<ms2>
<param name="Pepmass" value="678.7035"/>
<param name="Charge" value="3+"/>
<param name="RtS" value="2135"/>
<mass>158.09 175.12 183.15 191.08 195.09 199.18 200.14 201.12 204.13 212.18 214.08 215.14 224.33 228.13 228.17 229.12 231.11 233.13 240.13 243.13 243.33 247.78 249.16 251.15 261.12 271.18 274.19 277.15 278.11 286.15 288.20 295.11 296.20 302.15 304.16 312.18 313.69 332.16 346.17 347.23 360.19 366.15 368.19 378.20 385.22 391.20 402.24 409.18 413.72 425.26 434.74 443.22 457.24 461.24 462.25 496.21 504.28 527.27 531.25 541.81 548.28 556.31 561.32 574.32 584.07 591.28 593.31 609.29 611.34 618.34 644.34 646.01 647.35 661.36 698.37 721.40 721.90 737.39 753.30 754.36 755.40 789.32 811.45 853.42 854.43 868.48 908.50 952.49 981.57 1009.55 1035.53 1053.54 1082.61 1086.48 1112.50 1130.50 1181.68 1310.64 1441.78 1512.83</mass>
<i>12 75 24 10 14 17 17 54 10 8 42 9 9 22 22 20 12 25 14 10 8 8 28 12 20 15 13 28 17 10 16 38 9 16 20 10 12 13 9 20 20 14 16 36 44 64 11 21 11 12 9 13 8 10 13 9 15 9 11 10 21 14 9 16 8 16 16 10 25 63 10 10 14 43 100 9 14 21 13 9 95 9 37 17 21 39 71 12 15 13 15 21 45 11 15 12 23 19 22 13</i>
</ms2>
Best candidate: VKFM(+15.99)APYVTLIHGVDSLK [secure, 99%]
Formula: C95H152N22O25S
Monoisotopic mass: 2033.1020 Da
Bond coverage: 12 of 17
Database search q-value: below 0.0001
Neutral mass: 2033.089 Da
Fragment ions: b2 (228.17); internal APY (332.16); y3 (347.23); internal PYV (360.19); internal FM(+15.99)A (366.15); y7++ (378.20); internal HGVD (409.18); y8++ (434.74); internal PYVT (461.24); y4 (462.25); b9++ (527.27); y10++ (541.81); y5 (561.32); internal PYVTL (574.32); b5 (593.31); y6 (618.34); y13++ (721.40); y13++ iso1 (721.90); b13++ (737.39); y7 (755.40); b7 (853.42); y8 (868.48); b8 (952.49); y9 (981.57); b9-H2O (1035.53); b9 (1053.54); y10 (1082.61); y11 (1181.68); y13 (1441.78); y14 (1512.83)

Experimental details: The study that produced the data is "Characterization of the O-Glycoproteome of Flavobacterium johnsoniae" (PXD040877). The sample under study is from Flavobacterium johnsoniae UW101. Conditions of this sample: strain: UW101; material: soluble fraction; extract: SDS-PAGE gel bands, trypsin digest. Proteins were proteolysed with trypsin. Mass spectrometer used: Orbitrap Fusion Lumos.